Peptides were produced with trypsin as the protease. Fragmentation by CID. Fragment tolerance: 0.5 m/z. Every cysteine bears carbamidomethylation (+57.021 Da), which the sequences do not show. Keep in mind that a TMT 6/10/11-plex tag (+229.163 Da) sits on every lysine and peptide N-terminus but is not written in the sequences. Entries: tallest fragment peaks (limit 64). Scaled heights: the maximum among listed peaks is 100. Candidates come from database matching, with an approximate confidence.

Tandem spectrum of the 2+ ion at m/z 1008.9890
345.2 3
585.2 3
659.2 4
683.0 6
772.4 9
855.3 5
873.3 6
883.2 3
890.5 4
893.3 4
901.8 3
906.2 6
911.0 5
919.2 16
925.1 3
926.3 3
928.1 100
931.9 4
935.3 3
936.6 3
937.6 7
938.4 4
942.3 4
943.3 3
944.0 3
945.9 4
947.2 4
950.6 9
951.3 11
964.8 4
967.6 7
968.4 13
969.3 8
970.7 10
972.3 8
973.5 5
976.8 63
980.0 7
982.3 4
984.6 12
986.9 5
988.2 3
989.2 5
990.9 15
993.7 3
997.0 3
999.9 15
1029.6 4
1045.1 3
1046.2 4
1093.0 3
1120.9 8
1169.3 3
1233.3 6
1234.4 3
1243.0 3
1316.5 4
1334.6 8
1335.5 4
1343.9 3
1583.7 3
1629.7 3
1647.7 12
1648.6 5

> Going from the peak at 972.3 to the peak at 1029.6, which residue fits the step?
Gap of 57.3 observed, consistent with residue mass 57.0 for glycine (G).

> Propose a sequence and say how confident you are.
DVTNLTVGGFTPM[Oxidation]S[Phospho]PR
Probability: 0.98
Runners-up: none found

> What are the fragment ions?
{"999.9": "parent-H2O^2", "1647.7": "b14-H3PO4", "772.4": "b5", "1334.6": "b11", "972.3": "b7", "683.0": "y5", "873.3": "b6", "1233.3": "b10", "855.3": "b6-H2O", "973.5": "b7 isotope", "1648.6": "b14-H3PO4 isotope", "947.2": "y9-H3PO4", "1046.2": "y10-H3PO4", "1335.5": "b11 isotope", "1316.5": "b11-H2O", "1029.6": "b8", "659.2": "b4", "585.2": "y5-H3PO4", "988.2": "y8", "1045.1": "y9", "1234.4": "b10 isotope", "345.2": "b1"}

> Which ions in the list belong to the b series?
b1, b4, b5, b6, b7, b8, b10 and b11.

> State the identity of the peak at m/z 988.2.
m/z 988.2 = y8; the last 8 residues (GFTPMSPR), charge 1+.

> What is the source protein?
Transcription elongation factor SPT5 (Supt5h, O55201), residues 651 to 666.